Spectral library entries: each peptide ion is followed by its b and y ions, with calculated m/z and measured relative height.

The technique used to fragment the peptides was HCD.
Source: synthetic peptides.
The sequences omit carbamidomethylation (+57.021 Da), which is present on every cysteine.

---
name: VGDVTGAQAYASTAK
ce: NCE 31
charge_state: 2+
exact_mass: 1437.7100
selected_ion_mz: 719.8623
masses: [147.113, 157.097, 218.150, 272.124, 319.198, 371.193, 406.230, 420.217, 455.735, 472.240, 477.267, 484.246, 529.262, 534.770, 584.304, 600.299, 640.330, 670.328, 711.367, 728.357, 799.394, 839.426, 910.463, 967.484, 1033.495, 1068.532, 1167.600, 1282.627, 1339.649]
heights: [39, 69, 44, 1000, 61, 104, 164, 6, 12, 72, 167, 13, 28, 50, 13, 36, 166, 4, 259, 16, 16, 228, 145, 616, 8, 682, 50, 24, 46]
annotation: ["y1", "b2", "y2", "b3", "y3", "b4", "y4", "y8++", "y9++", "b5", "y5", "y10++", "b6", "y11++", "y12++", "b7", "y6", "y14++", "y7", "b8", "b9", "y8", "y9", "y10", "b11", "y11", "y12", "y13", "y14"]

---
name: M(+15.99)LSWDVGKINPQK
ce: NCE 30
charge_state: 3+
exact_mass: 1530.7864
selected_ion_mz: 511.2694
masses: [147.113, 261.127, 348.159, 364.227, 372.224, 392.737, 442.272, 486.267, 499.785, 592.825, 599.351, 636.341, 649.265, 692.883, 727.446, 784.468, 883.536, 998.563]
heights: [418, 290, 121, 68, 462, 343, 620, 277, 383, 276, 352, 1000, 79, 213, 89, 494, 133, 287]
annotation: ["y1", "b2", "b3", "y6++", "y3", "y7++", "y8++", "y4", "y9++", "y10++", "y5", "y11++", "b5", "y12++", "y6", "y7", "y8", "y9"]

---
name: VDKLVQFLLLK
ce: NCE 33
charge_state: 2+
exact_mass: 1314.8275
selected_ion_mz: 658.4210
masses: [147.113, 215.103, 260.197, 342.208, 343.198, 373.281, 415.742, 456.282, 472.284, 486.365, 487.326, 528.826, 551.373, 555.350, 608.887, 633.433, 683.409, 761.492, 830.477, 860.560, 943.561, 973.644, 1056.645, 1101.739, 1169.729, 1216.766]
heights: [364, 121, 368, 10, 238, 227, 20, 533, 56, 120, 12, 9, 690, 184, 373, 214, 57, 472, 89, 1000, 127, 638, 160, 93, 51, 55]
annotation: ["y1", "b2", "y2", "b6++", "b3", "y3", "b7++", "b4", "b8++", "y4", "y8++", "b9++", "y9++", "b5", "y10++", "y5", "b6", "y6", "b7", "y7", "b8", "y8", "b9", "y9", "b10", "y10"]